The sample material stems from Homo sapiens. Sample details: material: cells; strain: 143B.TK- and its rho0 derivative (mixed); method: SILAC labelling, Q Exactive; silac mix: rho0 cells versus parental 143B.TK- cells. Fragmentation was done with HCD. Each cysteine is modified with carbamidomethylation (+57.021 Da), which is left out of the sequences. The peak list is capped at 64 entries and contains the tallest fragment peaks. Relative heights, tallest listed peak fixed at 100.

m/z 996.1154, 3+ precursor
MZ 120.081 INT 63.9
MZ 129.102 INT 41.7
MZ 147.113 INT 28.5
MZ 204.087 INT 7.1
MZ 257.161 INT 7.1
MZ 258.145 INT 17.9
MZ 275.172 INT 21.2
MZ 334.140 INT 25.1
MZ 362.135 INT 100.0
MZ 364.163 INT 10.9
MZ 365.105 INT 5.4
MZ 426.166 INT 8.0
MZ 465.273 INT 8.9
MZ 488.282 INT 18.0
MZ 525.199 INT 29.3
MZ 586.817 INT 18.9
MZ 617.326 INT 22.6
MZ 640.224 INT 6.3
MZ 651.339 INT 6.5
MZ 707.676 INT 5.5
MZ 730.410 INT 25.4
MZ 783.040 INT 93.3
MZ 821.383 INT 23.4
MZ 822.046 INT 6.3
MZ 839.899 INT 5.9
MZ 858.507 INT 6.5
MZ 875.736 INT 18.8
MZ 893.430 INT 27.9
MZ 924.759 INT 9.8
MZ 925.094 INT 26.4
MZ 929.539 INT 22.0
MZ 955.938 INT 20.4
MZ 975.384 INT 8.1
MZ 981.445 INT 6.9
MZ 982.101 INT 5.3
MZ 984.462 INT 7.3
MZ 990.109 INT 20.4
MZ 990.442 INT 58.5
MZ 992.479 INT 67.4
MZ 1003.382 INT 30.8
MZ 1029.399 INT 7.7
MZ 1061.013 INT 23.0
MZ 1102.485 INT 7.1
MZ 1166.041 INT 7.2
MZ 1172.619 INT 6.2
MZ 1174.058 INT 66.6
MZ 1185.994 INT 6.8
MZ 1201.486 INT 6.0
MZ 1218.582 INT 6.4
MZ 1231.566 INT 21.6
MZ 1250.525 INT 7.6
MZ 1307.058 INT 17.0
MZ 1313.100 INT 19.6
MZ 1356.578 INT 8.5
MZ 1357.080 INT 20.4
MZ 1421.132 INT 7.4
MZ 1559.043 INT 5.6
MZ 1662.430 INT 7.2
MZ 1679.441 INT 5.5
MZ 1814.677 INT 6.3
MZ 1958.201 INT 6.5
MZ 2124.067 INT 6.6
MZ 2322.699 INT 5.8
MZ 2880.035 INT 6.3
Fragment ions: b3 at 362.135, y17++ at 992.479, y20++ at 1174.058, imm(F) at 120.081, precursor-NH3+++ at 990.442, y1-H2O at 129.102, b8 at 1003.382, b4 at 525.199, y1 at 147.113, y15++ at 893.430, y23+++ 13C at 925.094, y6 at 730.410, a3 at 334.140, y18++ at 1061.013, y5 at 617.326, y8 at 929.539, y21++ at 1231.566, y2 at 275.172, b23++ 13C at 1357.080, precursor-H2O+++ at 990.109, y22++ at 1313.100, y10++ at 586.817, y22+++ at 875.736, y4 at 488.282, y2-NH3 at 258.145, b22++ at 1307.058, int PEH at 364.163, y23+++ at 924.759, y8++ at 465.273, b23++ at 1356.578, a8 at 975.384, int DFY at 426.166, b17++ at 1029.399, y2-H2O at 257.161, y7 at 858.507, y11++ at 651.339, b5 at 640.224, y10 at 1172.619, b10 at 1201.486
Candidates:
1) (+42.01)-GDFYDPEHPTPEEEENEAKIENVQK (prob. 99%)
Modified residues: acetylation on the N-terminus
Elemental formula: C129H188N32O50
Calculated mass: 2985.3152 Da
Precursor mass error: +3.1 ppm
Share of listed intensity explained: 77%
Bond coverage: 17 of 24
Protein: Histone-lysine N-methyltransferase SETD2 (SETD2, Q9BYW2)
Position in protein: 13-37
Taxon: Homo sapiens
Order taken from the database: G1-D2, P6-E7, P9-T10, P11-E14, N16-E17